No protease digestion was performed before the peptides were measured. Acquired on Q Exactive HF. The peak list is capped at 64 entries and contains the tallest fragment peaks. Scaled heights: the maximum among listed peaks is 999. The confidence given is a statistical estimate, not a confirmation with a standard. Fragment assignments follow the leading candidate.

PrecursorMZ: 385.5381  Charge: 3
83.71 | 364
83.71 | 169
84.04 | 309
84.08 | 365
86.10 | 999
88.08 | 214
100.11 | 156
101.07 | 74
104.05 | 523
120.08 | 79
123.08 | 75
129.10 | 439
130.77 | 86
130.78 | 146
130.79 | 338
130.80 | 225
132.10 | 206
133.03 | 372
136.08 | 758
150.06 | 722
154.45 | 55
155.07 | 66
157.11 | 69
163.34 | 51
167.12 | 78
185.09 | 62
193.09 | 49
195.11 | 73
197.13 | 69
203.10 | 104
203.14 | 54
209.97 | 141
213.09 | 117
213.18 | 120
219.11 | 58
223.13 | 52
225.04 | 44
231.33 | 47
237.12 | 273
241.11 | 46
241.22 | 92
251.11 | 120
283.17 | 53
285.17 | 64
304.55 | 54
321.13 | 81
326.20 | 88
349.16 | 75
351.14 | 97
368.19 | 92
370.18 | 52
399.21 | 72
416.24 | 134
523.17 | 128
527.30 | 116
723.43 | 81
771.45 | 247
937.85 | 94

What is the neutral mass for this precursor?
First m/z − 1.00728, then × 3: 1153.592 Da.

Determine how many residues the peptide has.
It has 9 residues.

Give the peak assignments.
150.06: y1 | 251.11: y2 | 285.17: b2 | 399.21: b3 | 527.30: b4 | 370.18: y6-NH3++ | 723.43: b6-H2O | 84.04: Imm-Q-NH3 | 84.08: Imm-K-NH3 | 86.10: Imm-L/I | 101.07: Imm-Q | 104.05: Imm-M | 136.08: Imm-Y

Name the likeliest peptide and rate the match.
#1 RQNKLTYTM (confidence 0.99)

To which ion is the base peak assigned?
Peak m/z 86.10 -> Imm-L/I: the immonium ion of leucine or isoleucine.

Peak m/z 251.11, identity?
The ion y2 gives the peak at m/z 251.11; it corresponds to the last 2 residues (TM), charge 1+.

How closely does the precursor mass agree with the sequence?
By calculation the m/z is 385.5377, which means an error of +0.9 ppm.